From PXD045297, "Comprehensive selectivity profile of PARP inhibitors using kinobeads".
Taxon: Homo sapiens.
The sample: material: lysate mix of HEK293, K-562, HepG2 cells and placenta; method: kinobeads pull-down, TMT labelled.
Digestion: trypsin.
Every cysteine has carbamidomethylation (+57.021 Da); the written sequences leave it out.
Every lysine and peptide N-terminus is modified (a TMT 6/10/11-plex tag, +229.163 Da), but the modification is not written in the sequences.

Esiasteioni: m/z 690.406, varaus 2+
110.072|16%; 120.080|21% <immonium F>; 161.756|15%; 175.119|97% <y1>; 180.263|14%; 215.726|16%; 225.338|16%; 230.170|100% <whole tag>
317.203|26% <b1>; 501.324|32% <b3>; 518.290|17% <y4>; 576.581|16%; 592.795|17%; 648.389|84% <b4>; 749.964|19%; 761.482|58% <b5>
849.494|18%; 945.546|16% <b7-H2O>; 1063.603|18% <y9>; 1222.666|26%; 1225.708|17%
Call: SIAFLTTLER, probability 99%
Matched intensity: 71%; Cleavages seen: 6 of 9; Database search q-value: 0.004; Protein: Estradiol 17-beta-dehydrogenase 11 (HSD17B11, Q8NBQ5); Location: 262-271; Taxon: Homo sapiens; Residues whose order the peaks leave open: I2-A3, T7-E9